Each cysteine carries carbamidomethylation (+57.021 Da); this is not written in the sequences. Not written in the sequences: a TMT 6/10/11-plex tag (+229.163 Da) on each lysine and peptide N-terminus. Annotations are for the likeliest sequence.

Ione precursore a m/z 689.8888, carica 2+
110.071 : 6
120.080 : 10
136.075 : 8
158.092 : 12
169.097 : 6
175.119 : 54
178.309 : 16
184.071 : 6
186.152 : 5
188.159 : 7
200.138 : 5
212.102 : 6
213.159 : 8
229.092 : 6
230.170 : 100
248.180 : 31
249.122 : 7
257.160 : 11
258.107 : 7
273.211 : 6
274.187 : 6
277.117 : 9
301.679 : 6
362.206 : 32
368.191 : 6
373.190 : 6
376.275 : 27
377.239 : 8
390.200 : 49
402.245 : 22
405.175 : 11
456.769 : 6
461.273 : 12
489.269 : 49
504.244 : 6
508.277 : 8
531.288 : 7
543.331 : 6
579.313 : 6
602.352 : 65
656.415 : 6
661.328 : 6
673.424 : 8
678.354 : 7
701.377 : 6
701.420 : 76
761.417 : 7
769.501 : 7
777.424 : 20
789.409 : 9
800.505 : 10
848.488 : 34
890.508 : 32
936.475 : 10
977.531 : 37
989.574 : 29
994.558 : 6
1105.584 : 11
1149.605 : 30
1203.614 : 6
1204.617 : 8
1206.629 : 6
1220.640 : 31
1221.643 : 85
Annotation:
| m/z | ion |
|---|---|
| 175.119 | y1 |
| 274.187 | y2 |
| 402.245 | y3 |
| 531.288 | y4 |
| 678.354 | y5 |
| 777.424 | y6 |
| 890.508 | y7 |
| 989.574 | y8 |
| 390.200 | b1 |
| 489.269 | b2 |
| 602.352 | b3 |
| 701.420 | b4 |
| 848.488 | b5 |
| 977.531 | b6 |
| 1105.584 | b7 |
| 158.092 | y1-NH3 |
| 257.160 | y2-NH3 |
| 661.328 | y5-NH3 |
| 362.206 | a1 |
| 461.273 | a2 |
| 673.424 | a4 |
| 213.159 | internal VL |
| 249.122 | internal FE-CO |
| 258.107 | internal EQ |
| 277.117 | internal FE |
| 405.175 | internal FEQ |
| 504.244 | internal VFEQ |
| 120.080 | Imm-F |
| 230.170 | tag ion |
Hits:
1. CVLVFEQVR 0.99
Formula: C59[13C]4H104N15[15N]O16S
Precursor mass error: -0.8 ppm
Cleavages seen: 8 of 8
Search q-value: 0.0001
Source protein: Sterol O-acyltransferase 2 (Soat2, O88908)
Species: Mus musculus
Neutral mass: 1377.763 Da

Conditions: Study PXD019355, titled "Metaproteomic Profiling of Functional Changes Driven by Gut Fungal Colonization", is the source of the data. Taxon: Mus musculus. Recorded for this sample: material: jejunal tissue. Cleavage enzyme: trypsin. Setup: Orbitrap Fusion Lumos, HCD.